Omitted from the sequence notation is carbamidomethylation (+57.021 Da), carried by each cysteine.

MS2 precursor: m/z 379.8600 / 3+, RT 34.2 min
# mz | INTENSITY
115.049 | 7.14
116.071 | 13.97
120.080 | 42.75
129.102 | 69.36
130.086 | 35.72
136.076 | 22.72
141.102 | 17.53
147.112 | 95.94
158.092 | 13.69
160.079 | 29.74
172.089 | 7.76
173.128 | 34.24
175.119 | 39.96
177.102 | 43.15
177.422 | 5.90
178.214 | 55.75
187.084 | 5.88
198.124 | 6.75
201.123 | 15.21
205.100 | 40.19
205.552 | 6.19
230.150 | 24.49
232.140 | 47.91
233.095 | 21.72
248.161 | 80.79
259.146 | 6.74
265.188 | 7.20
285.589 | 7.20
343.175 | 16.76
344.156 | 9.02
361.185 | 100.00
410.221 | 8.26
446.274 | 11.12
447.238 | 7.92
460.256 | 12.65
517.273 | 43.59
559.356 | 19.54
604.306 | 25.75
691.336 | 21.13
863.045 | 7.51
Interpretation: GFK[GG]SSGVEGR
Reliability: very high
Modifications: a diglycine remnant of ubiquitin on K3
Molecular formula: C47H76N16O17
Monoisotopic mass: 1136.5574 Da
Mass error: +0.6 ppm
Share of listed intensity explained: 44%
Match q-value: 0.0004
Residues whose order the peaks leave open: G1-F2
Matched peaks: 120.080 is imm(F); 158.092 is y1-17; 172.089 is y3-18^2; 175.119 is y1; 177.102 is a2; 187.084 is b2-18; 205.100 is b2; 232.140 is y2; 343.175 is y3-18; 344.156 is y3-17; 361.185 is y3; 447.238 is b3; 460.256 is y4; 517.273 is y5; 604.306 is y6; 691.336 is y7

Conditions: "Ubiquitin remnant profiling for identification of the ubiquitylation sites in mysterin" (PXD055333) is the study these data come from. The sample analysed here came from Homo sapiens. Sample details: strain: HEK293T; material: cells; genotype: mysterin RZ finger mutant (H4509A) overexpression; extract: K-ε-GG ubiquitin remnant peptide enrichment. Enzyme: trypsin. Fragmentation by HCD; spectra measured on Orbitrap Fusion Lumos.